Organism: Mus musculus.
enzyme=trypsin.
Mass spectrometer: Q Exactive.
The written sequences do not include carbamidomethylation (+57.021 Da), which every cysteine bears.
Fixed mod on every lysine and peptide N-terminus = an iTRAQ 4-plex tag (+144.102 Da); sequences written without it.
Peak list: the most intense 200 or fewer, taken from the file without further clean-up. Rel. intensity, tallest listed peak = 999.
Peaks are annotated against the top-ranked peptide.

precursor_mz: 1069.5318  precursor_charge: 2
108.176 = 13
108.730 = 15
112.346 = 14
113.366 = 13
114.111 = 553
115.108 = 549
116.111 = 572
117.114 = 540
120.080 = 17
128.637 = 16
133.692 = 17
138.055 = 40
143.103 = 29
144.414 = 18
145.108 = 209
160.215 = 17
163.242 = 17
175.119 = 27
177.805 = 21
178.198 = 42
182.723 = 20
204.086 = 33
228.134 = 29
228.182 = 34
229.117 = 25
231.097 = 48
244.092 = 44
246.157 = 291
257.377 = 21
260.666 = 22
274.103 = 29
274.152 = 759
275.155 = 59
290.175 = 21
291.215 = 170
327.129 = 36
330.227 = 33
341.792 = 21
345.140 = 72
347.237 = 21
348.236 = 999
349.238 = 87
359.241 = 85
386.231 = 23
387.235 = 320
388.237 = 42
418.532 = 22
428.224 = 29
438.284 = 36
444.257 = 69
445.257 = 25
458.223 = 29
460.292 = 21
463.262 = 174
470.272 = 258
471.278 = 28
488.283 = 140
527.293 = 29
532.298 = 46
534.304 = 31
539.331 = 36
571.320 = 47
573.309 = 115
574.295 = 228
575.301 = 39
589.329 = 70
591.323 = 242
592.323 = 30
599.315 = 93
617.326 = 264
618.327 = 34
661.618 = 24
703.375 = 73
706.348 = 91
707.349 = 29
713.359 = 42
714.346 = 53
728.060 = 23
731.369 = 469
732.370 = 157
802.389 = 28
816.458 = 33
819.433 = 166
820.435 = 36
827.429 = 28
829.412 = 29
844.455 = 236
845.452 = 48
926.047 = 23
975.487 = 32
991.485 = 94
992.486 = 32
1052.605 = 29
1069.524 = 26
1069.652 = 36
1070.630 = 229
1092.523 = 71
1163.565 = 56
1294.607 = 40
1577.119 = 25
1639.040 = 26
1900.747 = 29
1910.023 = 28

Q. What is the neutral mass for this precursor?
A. The expression (m/z − 1.00728) × 2 evaluates to 2137.049 Da.

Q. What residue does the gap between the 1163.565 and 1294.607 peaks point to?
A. The two peaks differ by 131.042; this matches methionine (M), residue mass 131.040.

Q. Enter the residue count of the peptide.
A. Length: 17 residues.

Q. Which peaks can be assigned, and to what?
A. 291.215 -> y1; 348.236 -> y2; 463.262 -> y3; 591.323 -> y4; 706.348 -> y5; 819.433 -> y6; 991.485 -> y8; 1092.523 -> y9; 1163.565 -> y10; 1294.607 -> y11; 274.152 -> b1; 387.235 -> b2; 488.283 -> b3; 617.326 -> b4; 731.369 -> b5; 844.455 -> b6; 975.487 -> b7; 330.227 -> y2-H2O; 573.309 -> y4-H2O; 574.295 -> y4-NH3; 470.272 -> b3-H2O; 599.315 -> b4-H2O; 713.359 -> b5-H2O; 714.346 -> b5-NH3; 827.429 -> b6-NH3; 246.157 -> a1; 359.241 -> a2; 460.292 -> a3; 589.329 -> a4; 703.375 -> a5; 816.458 -> a6; 1069.524 -> p++; 228.134 -> internal NL; 229.117 -> internal DL; 231.097 -> internal TE; 244.092 -> internal EN; 274.103 -> internal TGD; 327.129 -> internal TEN-H2O; 345.140 -> internal TEN; 458.223 -> internal ITEN; 145.108 -> intact tag; 114.111 -> reporter; 115.108 -> reporter; 116.111 -> reporter; 117.114 -> reporter; 275.155 -> b1 13C; 349.238 -> y2 13C; 388.237 -> b2 13C; 471.278 -> b3-H2O 13C; 575.301 -> y4-NH3 13C; 592.323 -> y4 13C; 618.327 -> b4 13C; 707.349 -> y5 13C; 732.370 -> b5 13C; 820.435 -> y6 13C; 845.452 -> b6 13C; 992.486 -> y8 13C

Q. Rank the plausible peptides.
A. EITENLMATGDLDQDGK [99%]

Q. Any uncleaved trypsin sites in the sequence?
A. None.

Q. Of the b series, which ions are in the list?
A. b1, b2, b3, b4, b5, b6 and b7.

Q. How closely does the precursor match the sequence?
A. Expected m/z 1069.5299; deviation +1.8 ppm.